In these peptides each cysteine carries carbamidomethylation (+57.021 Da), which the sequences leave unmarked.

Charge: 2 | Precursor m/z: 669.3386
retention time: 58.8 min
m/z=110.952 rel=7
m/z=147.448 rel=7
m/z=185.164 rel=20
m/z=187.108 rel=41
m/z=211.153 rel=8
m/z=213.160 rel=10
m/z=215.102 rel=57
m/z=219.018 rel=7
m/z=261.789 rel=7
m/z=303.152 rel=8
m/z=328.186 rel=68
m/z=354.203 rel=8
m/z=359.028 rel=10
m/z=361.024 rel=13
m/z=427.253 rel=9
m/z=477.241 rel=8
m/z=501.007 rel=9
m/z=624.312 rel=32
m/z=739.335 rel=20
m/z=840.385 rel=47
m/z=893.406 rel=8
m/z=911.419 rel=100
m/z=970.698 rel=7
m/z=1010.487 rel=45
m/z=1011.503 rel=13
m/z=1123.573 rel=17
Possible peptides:
#1 DVLVATDFSAGSR - secure, 99%
Formula: C57H92N16O21; Theoretical neutral mass: 1336.6623 Da; Mass error: +0.3 ppm; Share of listed intensity explained: 82%; Residues the ladder does not order: D1-V2, S9-R13
Ion assignments:
m/z 185.164: internal-VL-CO
m/z 187.108: a2
m/z 213.160: internal-VL
m/z 215.102: b2
m/z 328.186: b3
m/z 427.253: b4
m/z 477.241: y5
m/z 624.312: y6
m/z 739.335: y7
m/z 840.385: y8
m/z 893.406: y9-H2O
m/z 911.419: y9
m/z 1010.487: y10
m/z 1123.573: y11

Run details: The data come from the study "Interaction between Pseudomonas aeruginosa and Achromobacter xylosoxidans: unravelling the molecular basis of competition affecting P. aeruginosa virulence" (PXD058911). Organisms in this study: Pseudomonas aeruginosa and Achromobacter xylosoxidans. Proteins were digested with trypsin. Measured on Q Exactive HF.